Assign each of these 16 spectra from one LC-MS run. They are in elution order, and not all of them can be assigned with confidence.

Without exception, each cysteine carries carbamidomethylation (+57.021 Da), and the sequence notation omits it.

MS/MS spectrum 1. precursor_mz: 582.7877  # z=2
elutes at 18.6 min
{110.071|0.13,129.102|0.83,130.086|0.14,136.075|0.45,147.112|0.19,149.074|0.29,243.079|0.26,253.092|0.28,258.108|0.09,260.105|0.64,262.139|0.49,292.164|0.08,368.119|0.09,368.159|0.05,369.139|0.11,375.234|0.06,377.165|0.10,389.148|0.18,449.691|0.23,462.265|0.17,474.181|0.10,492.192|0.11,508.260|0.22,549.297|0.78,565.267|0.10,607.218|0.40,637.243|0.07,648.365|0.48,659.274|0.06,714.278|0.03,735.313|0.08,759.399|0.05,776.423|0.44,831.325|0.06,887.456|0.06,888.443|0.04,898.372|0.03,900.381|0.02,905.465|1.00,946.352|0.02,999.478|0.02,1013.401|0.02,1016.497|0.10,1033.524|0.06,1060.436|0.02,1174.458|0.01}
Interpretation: MQEQVSSSLR, probability 0.99
Mods: none
Intensity explained: 50%
Organism: Mycolicibacterium smegmatis
Neutral mass: 1163.561 Da
Order not fixed by the main ion series: S8-R10
Peaks accounted for: [(243.079, "b2-NH3"), (258.108, "int(QE)"), (260.105, "b2"), (375.234, "y3"), (389.148, "b3"), (462.265, "y4"), (508.260, "y9-H2O++"), (549.297, "y5"), (648.365, "y6"), (759.399, "y7-NH3"), (776.423, "y7"), (887.456, "y8-H2O"), (888.443, "y8-NH3"), (905.465, "y8"), (1016.497, "y9-NH3"), (1033.524, "y9")]

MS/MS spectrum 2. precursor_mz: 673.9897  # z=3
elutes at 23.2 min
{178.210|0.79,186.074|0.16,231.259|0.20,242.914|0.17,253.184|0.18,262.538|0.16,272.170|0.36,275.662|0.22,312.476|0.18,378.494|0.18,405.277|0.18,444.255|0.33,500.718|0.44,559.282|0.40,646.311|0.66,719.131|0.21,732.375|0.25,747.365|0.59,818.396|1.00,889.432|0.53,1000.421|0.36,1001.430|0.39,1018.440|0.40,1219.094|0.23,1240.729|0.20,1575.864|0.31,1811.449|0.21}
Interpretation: TASDRAAEESIAATSDATPR, probability 0.90
Mods: none
Intensity explained: 59%
Neutral mass: 2018.947 Da
Order not fixed by the main ion series: T1-S10, A17-T18, P19-R20
Peaks accounted for: [(272.170, "y2"), (444.255, "y4"), (500.718, "b10-H2O++"), (559.282, "y5"), (646.311, "y6"), (747.365, "y7"), (818.396, "y8"), (889.432, "y9"), (1000.421, "b10-H2O"), (1001.430, "b10-H2O iso1"), (1018.440, "b10")]

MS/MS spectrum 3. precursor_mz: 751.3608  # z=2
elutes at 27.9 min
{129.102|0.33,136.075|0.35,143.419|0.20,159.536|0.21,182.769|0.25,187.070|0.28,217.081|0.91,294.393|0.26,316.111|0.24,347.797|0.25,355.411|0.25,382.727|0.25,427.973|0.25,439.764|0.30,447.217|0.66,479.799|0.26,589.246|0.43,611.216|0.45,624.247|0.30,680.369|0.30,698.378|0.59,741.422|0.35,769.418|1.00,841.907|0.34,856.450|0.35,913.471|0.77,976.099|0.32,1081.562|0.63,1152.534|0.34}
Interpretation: ERELGLASGPAGEES, probability 0.90
Mods: none
Intensity explained: 51%
Organism: Mycolicibacterium smegmatis
Neutral mass: 1500.707 Da
Order not fixed by the main ion series: E1-L6, P10-A11, G12-S15
Peaks accounted for: [(187.070, "int(GE)"), (217.081, "y2-H2O"), (316.111, "int(GEE)"), (589.246, "y6"), (680.369, "b6-H2O"), (698.378, "b6"), (741.422, "a7"), (769.418, "b7"), (856.450, "b8"), (913.471, "b9"), (1081.562, "b11")]

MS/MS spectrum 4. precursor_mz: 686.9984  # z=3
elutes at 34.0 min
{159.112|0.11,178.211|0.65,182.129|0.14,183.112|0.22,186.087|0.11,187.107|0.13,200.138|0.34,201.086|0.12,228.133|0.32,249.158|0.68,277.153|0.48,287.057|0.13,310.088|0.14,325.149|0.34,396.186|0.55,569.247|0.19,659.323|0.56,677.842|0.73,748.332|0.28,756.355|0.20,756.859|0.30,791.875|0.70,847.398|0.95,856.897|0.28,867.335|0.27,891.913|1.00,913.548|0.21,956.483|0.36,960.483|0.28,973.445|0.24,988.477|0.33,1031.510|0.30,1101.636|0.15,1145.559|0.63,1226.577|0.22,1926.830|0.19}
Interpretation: LYAEAGLDGEKETIAYCR, probability 0.90
Mods: only the fixed ones
Intensity explained: 39%
Organism: Mycolicibacterium smegmatis
Neutral mass: 2057.973 Da
Order not fixed by the main ion series: A3-E4, G6-D8, G9-I14, A15-R18
Peaks accounted for: [(249.158, "a2"), (277.153, "b2"), (569.247, "y4"), (756.355, "y13++"), (756.859, "y13++ iso1"), (791.875, "y14++"), (847.398, "y15-H2O++"), (891.913, "y16++"), (973.445, "y17++"), (1226.577, "y10")]

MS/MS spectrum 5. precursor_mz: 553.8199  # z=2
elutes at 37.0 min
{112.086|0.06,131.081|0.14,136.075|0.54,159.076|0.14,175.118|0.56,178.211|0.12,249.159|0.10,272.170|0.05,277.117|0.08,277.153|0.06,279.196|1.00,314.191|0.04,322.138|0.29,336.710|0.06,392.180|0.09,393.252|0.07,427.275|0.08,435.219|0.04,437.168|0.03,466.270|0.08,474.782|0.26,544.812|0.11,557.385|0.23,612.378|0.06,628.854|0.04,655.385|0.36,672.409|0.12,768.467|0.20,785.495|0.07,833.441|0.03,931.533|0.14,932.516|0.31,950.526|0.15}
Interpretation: SAYLDLLRR, probability 0.99
Mods: none
Intensity explained: 90%
Organism: Mycolicibacterium smegmatis
Neutral mass: 1105.625 Da
Order not fixed by the main ion series: S1-A2, L6-R8
Peaks accounted for: [(112.086, "immonium R-NH3"), (131.081, "a2"), (136.075, "immonium Y"), (159.076, "b2"), (175.118, "y1"), (249.159, "int(YL-CO)"), (277.153, "int(YL)"), (279.196, "y4++"), (314.191, "y2-NH3"), (322.138, "b3"), (336.710, "y5++"), (392.180, "int(YLD)"), (393.252, "y6++"), (427.275, "y3-NH3"), (435.219, "b4"), (466.270, "y7-NH3++"), (474.782, "y7++"), (544.812, "precursor-H2O++"), (557.385, "y4"), (655.385, "y5-NH3"), (672.409, "y5"), (768.467, "y6-NH3"), (785.495, "y6"), (931.533, "y7-NH3"), (932.516, "b8")]

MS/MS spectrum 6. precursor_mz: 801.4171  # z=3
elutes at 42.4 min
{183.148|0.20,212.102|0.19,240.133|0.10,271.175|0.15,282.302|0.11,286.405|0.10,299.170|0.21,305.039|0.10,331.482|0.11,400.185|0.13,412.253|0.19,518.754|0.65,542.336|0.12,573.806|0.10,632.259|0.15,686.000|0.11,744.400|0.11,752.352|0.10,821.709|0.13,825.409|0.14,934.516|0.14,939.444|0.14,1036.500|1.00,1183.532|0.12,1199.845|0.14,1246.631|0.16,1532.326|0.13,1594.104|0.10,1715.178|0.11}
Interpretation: AGGILISGSAAGNSPIPNNATYAASK, probability 0.60 / anything else, probability 0.40
Neutral mass: 2401.229 Da
Peaks accounted for: [(212.102, "int(PN)"), (271.175, "a4"), (299.170, "b4"), (412.253, "b5"), (518.754, "y10++"), (825.409, "y8"), (939.444, "y9"), (1036.500, "y10"), (1246.631, "y12")]

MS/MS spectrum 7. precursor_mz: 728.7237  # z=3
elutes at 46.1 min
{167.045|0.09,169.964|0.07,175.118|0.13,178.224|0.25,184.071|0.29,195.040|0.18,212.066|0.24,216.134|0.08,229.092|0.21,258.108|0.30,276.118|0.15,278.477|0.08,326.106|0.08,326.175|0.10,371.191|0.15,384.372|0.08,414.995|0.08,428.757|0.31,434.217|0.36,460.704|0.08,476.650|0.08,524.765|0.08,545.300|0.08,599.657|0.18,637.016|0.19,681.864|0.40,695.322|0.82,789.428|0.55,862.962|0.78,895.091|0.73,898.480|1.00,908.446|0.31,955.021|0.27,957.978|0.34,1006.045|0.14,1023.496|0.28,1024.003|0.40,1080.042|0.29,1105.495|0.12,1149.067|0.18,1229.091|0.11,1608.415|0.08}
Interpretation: SSTLAFSKPFFDQGLLNRR, probability 0.90
Mods: none
Intensity explained: 39%
Neutral mass: 2183.149 Da
Order not fixed by the main ion series: S1-T3, S7-K8, P9-D12, Q13-R18
Peaks accounted for: [(175.118, "y1"), (258.108, "b3-H2O"), (276.118, "b3"), (371.191, "b4-H2O"), (428.757, "y7++"), (637.016, "y16+++"), (681.864, "y11++"), (789.428, "y13++"), (862.962, "y14++"), (898.480, "y15++"), (955.021, "y16++")]

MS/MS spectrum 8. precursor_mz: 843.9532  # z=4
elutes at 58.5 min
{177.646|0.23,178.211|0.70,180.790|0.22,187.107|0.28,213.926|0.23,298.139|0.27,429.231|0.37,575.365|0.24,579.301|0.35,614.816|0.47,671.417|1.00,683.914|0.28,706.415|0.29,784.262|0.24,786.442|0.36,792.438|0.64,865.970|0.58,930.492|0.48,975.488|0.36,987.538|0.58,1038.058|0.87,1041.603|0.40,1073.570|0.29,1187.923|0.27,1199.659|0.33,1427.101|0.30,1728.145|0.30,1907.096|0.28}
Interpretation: VSELPKGQGFNAATLEFGDLVSAGVVDPAKVTR, probability 0.90
Mods: none
Intensity explained: 52%
Organism: Mycolicibacterium smegmatis
Neutral mass: 3371.784 Da
Order not fixed by the main ion series: V1-S2, E3-L4, P5-N11, A13-L15, G18-D19, L20-V21, S22-A23, G24-V26, P28-R33
Peaks accounted for: [(187.107, "b2"), (298.139, "b3-H2O"), (429.231, "b4"), (579.301, "b11++"), (614.816, "b12++"), (671.417, "y6"), (706.415, "y14++"), (786.442, "y7"), (792.438, "y16++"), (865.970, "y17++"), (930.492, "y18++"), (1041.603, "y10"), (1199.659, "y12")]

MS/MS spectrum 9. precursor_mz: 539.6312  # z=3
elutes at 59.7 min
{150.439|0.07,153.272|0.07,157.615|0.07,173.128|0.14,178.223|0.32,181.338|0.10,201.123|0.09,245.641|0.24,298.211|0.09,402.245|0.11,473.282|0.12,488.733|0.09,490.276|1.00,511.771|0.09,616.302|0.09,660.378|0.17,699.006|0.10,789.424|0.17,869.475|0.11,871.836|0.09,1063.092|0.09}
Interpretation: TVLWTAGVEAVPFAR, probability 0.90
Mods: none
Intensity explained: 53%
Neutral mass: 1615.872 Da
Order not fixed by the main ion series: T1-V2, L3-V8, A10-V11, P12-R15
Peaks accounted for: [(173.128, "a2"), (201.123, "b2"), (245.641, "y4++"), (490.276, "y4"), (660.378, "y6"), (789.424, "y7")]

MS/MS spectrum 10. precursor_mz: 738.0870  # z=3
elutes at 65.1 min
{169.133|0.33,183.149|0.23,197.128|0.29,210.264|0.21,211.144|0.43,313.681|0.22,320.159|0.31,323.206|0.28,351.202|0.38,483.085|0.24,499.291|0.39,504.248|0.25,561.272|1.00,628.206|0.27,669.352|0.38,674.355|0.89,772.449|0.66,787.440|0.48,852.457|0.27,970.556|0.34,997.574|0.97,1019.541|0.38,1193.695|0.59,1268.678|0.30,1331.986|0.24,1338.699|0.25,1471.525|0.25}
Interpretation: GAAGELVAPPGVPVPLLIGGNGTR, probability 0.90
Mods: none
Intensity explained: 71%
Neutral mass: 2211.239 Da
Order not fixed by the main ion series: G1-A8, P9-V12, P13-V14, P15-L16, G20-R24
Peaks accounted for: [(169.133, "int(VP-CO)"), (183.149, "int(PL-CO)"), (197.128, "int(VP)"), (211.144, "int(PL)"), (351.202, "int(PPGV)"), (499.291, "y10++"), (504.248, "y5"), (561.272, "y6"), (669.352, "b8"), (674.355, "y7"), (772.449, "y16++"), (787.440, "y8"), (997.574, "y10"), (1019.541, "b12"), (1193.695, "y12")]

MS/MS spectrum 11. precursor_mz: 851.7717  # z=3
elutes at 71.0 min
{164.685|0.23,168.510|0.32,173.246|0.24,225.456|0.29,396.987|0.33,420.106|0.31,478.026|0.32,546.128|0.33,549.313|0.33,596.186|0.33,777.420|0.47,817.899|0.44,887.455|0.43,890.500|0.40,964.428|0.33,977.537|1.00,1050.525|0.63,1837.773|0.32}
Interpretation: KSEGQPFLYPDNSLSLVENFLR, probability 0.90
Mods: none
Intensity explained: 46%
Organism: Mycolicibacterium smegmatis
Neutral mass: 2552.293 Da
Order not fixed by the main ion series: K1-L8, P10-L14, V17-E18, N19-R22
Peaks accounted for: [(549.313, "y4"), (777.420, "y6"), (887.455, "b8"), (890.500, "y7"), (977.537, "y8"), (1050.525, "b9")]

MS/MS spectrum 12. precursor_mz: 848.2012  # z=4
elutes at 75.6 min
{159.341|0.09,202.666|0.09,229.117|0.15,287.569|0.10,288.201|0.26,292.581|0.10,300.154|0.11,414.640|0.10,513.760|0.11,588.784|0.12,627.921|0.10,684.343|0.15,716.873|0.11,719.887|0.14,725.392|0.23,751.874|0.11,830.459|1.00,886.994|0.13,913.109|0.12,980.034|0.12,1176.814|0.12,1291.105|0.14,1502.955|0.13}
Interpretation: KTWSNPAEYVAAIDALPLGPNIASLLGHSDLR, probability 0.60 / anything else, probability 0.40
Neutral mass: 3388.776 Da
Peaks accounted for: [(229.117, "int(ID)"), (288.201, "y2"), (300.154, "int(AID)"), (588.784, "b10++"), (684.343, "y6"), (716.873, "y14-NH3++"), (725.392, "y14++"), (830.459, "y16++"), (886.994, "y17++"), (980.034, "y19++")]

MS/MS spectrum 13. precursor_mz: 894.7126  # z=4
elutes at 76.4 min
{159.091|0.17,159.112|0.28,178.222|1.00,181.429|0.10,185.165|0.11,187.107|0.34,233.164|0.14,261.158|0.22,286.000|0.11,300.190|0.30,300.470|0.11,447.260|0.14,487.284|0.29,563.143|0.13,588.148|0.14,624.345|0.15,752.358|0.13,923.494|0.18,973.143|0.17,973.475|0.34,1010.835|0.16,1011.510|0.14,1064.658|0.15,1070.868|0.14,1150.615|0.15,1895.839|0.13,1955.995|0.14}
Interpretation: SVLFVIPWGTHWIIGTTDTDWNLDLAHPAATK, probability 0.90
Mods: none
Intensity explained: 55%
Organism: Mycolicibacterium smegmatis
Neutral mass: 3574.821 Da
Order not fixed by the main ion series: S1-V2, P7-W21, N22-L23, D24-A26, P28-K32
Peaks accounted for: [(159.091, "immonium W"), (159.112, "a2"), (187.107, "b2"), (233.164, "int(LF-CO)"), (261.158, "int(LF)"), (300.190, "b3"), (447.260, "b4"), (487.284, "y5"), (624.345, "y6"), (923.494, "y9"), (973.143, "y26+++"), (973.475, "y26+++ iso1"), (1010.835, "y27+++"), (1150.615, "y11")]

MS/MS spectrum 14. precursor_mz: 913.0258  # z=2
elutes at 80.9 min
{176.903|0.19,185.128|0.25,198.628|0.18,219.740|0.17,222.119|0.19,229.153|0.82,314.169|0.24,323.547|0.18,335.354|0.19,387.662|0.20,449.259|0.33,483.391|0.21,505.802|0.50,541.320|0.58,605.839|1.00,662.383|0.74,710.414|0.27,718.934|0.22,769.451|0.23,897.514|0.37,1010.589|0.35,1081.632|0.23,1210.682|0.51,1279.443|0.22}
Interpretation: KGAALNTIQIAELLAADL, probability 0.90
Mods: none
Intensity explained: 70%
Organism: Mycolicibacterium smegmatis
Neutral mass: 1824.037 Da
Order not fixed by the main ion series: K1-I8, A15-L18
Peaks accounted for: [(185.128, "int(AL)"), (314.169, "int(IAE)"), (449.259, "b9++"), (505.802, "b10++"), (541.320, "b11++"), (605.839, "b12++"), (662.383, "b13++"), (710.414, "b14-NH3++"), (718.934, "b14++"), (769.451, "b8"), (897.514, "b9"), (1010.589, "b10"), (1081.632, "b11"), (1210.682, "b12")]

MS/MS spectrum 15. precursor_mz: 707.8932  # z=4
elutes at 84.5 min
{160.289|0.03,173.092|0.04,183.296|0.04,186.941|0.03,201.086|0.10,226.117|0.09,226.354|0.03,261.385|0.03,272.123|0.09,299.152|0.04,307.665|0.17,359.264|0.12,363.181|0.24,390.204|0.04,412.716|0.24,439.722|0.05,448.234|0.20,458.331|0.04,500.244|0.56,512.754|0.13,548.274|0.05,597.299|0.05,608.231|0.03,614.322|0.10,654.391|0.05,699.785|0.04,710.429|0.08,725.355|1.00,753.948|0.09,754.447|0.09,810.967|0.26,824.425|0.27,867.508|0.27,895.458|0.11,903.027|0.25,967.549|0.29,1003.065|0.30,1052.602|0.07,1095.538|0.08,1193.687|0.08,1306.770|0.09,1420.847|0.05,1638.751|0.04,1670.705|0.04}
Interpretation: RLDDPQVAEALNSLLDHADLLAVLVK, probability 0.99
Mods: none
Intensity explained: 88%
Neutral mass: 2827.544 Da
Order not fixed by the main ion series: R1-D4, D16-A22, L24-K26
Peaks accounted for: [(173.092, "int(AE-CO)"), (201.086, "int(AE)"), (226.117, "int(PQ)"), (272.123, "int(AEA)"), (299.152, "b5++"), (359.264, "y3"), (363.181, "b6++"), (412.716, "b7++"), (439.722, "b8-NH3++"), (448.234, "b8++"), (458.331, "y4"), (500.244, "b4"), (512.754, "b9++"), (548.274, "b10++"), (597.299, "b5"), (710.429, "y13++"), (725.355, "b6"), (753.948, "y14++"), (754.447, "y14++ iso1"), (810.967, "y15++"), (824.425, "b7"), (867.508, "y16++"), (895.458, "b8"), (903.027, "y17++"), (967.549, "y18++"), (1003.065, "y19++"), (1052.602, "y20++"), (1095.538, "b10"), (1193.687, "y11"), (1306.770, "y12")]

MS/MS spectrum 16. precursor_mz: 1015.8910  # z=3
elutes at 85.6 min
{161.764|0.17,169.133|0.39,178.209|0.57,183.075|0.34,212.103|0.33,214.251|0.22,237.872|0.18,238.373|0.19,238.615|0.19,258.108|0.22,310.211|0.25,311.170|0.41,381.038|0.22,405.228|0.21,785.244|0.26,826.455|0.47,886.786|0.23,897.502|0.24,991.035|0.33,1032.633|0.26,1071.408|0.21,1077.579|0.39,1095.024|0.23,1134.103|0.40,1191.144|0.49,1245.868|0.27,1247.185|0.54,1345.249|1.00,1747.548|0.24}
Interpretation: EAGVPVLLNTALTDLYVEDGRVLGIYVR, probability 0.90
Mods: none
Intensity explained: 40%
Organism: Mycolicibacterium smegmatis
Neutral mass: 3044.651 Da
Order not fixed by the main ion series: E1-G3, P5-V6, N9-A11, L12-D14, L15-D19, G20-R28
Peaks accounted for: [(183.075, "b2-H2O"), (258.108, "b3"), (310.211, "int(PVL)"), (826.455, "y14++"), (991.035, "y17++"), (1032.633, "y9"), (1134.103, "y20++"), (1247.185, "y22++"), (1345.249, "y24++")]

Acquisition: Sample organism: Mycolicibacterium smegmatis. Anti-FLAG M2 resin immunoprecipitation from lysates, elution with 3x FLAG peptide, tryptic digestion; nanoLC on Acclaim PepMap100 50 cm column coupled to Orbitrap Fusion Lumos, label-free. The sample: material: cells; genotype: ApeB-FLAG; treatment: anhydrotetracycline induction; dose: 10 ng/mL anhydrotetracycline; time: stationary phase (24 h); medium: Middlebrook 7H9 with 0.2% glycerol and 0.05% Tween 80; extract: anti-FLAG immunoprecipitation eluate. The protease here was trypsin. Data were collected with HCD fragmentation on Orbitrap Fusion Lumos.